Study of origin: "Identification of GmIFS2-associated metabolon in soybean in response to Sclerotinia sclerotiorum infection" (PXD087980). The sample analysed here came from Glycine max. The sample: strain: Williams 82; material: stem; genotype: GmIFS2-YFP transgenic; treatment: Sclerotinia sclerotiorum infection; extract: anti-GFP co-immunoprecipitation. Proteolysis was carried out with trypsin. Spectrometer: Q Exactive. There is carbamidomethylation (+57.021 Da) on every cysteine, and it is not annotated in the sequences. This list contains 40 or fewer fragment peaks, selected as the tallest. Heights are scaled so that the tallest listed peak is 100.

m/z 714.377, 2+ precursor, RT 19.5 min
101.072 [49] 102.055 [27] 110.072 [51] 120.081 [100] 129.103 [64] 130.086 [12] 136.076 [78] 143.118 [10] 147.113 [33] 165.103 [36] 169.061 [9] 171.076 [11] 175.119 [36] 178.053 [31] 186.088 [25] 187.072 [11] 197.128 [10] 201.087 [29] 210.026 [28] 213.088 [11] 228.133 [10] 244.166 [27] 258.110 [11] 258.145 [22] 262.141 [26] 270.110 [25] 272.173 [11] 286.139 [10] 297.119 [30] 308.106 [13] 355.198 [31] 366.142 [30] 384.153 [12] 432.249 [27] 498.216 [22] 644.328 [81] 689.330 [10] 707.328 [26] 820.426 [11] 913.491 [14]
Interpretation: EGQSIGVIPDGIDK
Confidence: high, 90%
Modifications: none | Matched intensity: 41% | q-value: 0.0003 | Species: Glycine max | Measured neutral mass: 1426.739 Da
Explained peaks: 101.072 imm Q | 102.055 a_1 | 129.103 y_1-H2O | 130.086 y_1-NH3 | 147.113 y_1 | 169.061 b_2-H2O | 187.072 b_2 | 258.145 internal SIG | 262.141 y_2 | 270.110 internal PDG | 286.139 internal DGI | 297.119 b_3-H2O | 384.153 b_4-H2O | 432.249 y_4 | 498.216 b_5-NH3 | 644.328 y_6